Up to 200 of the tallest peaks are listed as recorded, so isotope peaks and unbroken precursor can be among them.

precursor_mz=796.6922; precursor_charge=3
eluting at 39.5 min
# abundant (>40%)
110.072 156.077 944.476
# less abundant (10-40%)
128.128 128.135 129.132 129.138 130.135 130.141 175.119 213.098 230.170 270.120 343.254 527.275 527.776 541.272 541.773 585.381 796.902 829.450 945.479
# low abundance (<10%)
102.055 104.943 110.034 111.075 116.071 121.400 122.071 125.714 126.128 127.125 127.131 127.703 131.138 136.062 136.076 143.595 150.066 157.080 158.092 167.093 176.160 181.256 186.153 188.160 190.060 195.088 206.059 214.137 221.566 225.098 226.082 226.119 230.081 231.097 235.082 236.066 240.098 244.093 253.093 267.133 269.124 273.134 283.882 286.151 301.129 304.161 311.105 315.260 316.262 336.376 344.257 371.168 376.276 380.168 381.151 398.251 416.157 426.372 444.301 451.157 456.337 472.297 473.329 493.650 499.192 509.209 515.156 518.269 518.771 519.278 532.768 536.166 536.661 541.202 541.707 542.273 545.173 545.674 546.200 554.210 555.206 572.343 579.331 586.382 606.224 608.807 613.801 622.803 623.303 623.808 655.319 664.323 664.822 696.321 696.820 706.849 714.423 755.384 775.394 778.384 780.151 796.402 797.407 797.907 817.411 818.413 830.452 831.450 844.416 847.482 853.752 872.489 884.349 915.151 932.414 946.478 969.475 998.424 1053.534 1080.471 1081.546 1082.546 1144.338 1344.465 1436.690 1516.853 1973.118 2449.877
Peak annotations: immonium H 110.072; y1 156.077; b6 944.476; tag ion 230.170; tag reporter 130.141; b7²⁺ 541.272; tag reporter 129.138; b6+i 945.479; b5 829.450; tag reporter 128.135; b1 343.254; y3 270.120; tag reporter 130.135; b7²⁺+i 541.773; tag reporter 128.128; tag reporter 129.132; y2 213.098; b3 585.381; tag reporter 127.131; y5-NH3 509.209; tag reporter 131.138; immonium Y 136.076; tag reporter 127.125; a1 315.260; b8²⁺ 622.803; y4-NH3 381.151; b5+i 830.452; b6+2i 946.478; b8²⁺+i 623.303; b2 456.337; internal-NE 244.093; immonium H+i 111.075; b9²⁺+i 696.820; b9²⁺ 696.321; b7²⁺+2i 542.273; tag reporter 126.128; internal-DH 253.093; y2-H2O 195.088; b7 1081.546; b4 714.423; b1+i 344.257; y1+i 157.080; internal-DH-CO 225.098; y4-H2O 380.168; b8-H2O²⁺ 613.801; b7+i 1082.546; b5+2i 831.450; internal-DHY 416.157; b8²⁺+2i 623.808; immonium E 102.055; y10-CH4SO 1080.471; internal-YM[Oxidation] 311.105; internal-HY 301.129; internal-QQGG 371.168; b3+i 586.382; y8 884.349; a1+i 316.262; internal-HY-CO 273.134; internal-NE-H2O 226.082
Potential peptides:
  [TMT6plex]-LLEEDDHYM[Oxidation]INEDQQGGH (near certain, 99%)
Mods: a TMT 6/10/11-plex tag on the N-terminus and oxidation on M9; Molecular formula: C97[13C]4H151N26[15N]O38S; Calculated monoisotopic mass: 2387.0539 Da; Explained intensity: 70%; Bonds covered: 13 of 17; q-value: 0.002; Source protein: Obscurin (Obscn, A2AAJ9); Neutral mass: 2387.055 Da; Cleavage: one end was not made by the enzyme; Order not shown by the fragments: N11-Q15

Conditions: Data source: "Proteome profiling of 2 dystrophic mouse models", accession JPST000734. In terms of species, the sample is from Mus musculus. Sample details: strain: C57BL/6 background; material: tibialis anterior muscle; health: mixed: healthy and Duchenne muscular dystrophy models; time: 16 weeks of age; multiplexed genotypes: wild type, mdx, mdx52 (3 mice each); fraction: IEF fraction 11. enzyme=trypsin. Instrument: Q Exactive (fragmentation by HCD).